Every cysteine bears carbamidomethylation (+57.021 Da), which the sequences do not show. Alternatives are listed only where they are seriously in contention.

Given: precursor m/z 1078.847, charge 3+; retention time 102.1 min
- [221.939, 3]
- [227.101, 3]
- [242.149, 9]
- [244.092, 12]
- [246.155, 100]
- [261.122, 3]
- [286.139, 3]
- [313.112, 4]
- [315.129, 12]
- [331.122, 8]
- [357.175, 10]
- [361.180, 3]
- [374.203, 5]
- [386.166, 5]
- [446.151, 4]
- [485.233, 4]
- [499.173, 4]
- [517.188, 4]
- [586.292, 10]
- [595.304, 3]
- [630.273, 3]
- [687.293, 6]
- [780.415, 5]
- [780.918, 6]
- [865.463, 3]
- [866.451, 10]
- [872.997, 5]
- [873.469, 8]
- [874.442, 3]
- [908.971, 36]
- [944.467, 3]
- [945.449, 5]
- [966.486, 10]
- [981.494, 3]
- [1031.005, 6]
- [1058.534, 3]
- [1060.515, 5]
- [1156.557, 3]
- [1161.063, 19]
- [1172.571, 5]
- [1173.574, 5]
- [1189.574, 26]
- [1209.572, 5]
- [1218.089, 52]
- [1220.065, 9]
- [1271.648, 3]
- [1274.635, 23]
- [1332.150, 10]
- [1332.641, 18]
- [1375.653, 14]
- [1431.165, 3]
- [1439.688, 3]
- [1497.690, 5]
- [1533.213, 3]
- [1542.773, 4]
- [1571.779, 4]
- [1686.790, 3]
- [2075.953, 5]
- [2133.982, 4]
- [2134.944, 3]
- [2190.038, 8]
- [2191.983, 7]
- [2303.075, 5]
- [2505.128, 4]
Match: AVADQSDLGGPYEDAWSALVNLGYRPQDAR, probability 99%
Mods: none; Calculated monoisotopic mass: 3233.5378 Da; Explained intensity: 78%; Organism: Nitrospira moscoviensis
What each peak is:
246.155	y2
1218.089	y22 2+
908.971	y16 2+
1189.574	y21 2+
1274.635	y23 2+
1161.063	y20 2+
1332.641	y24 2+ 13C
1375.653	y25 2+
244.092	internal DQ
315.129	internal ADQ
966.486	y17 2+
586.292	y5
1332.150	y24 2+
357.175	b4
242.149	b3
331.122	internal DQS
687.293	b7
780.918	y14 2+ 13C
1031.005	y18 2+
780.415	y14 2+
945.449	y8-NH3
1209.572	y22-NH3 2+
1173.574	y10-NH3 13C
1172.571	y10-NH3
313.112	internal DQS-H2O
446.151	internal DQSD
485.233	b5
944.467	y8-H2O
1271.648	y11-NH3
261.122	internal PY
595.304	y10 2+
1058.534	y9-NH3
286.139	internal VAD
1431.165	y26-NH3 2+
1439.688	y26 2+
361.180	y3

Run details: Organism of origin: Nitrospira moscoviensis. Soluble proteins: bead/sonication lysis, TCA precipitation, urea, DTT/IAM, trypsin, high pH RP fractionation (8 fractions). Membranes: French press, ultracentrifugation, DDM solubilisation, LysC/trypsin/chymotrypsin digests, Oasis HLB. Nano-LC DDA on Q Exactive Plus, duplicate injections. Sample conditions: run type: fraction series; strain: M-1; genome: NZ_CP011801.1; material: cells; medium: NOB mineral salts medium with nitrite; setting: membrane bioreactor, steady state; extract: soluble protein fraction, high pH reversed-phase fractionated; fraction: high pH fraction 6. For digestion, trypsin was used.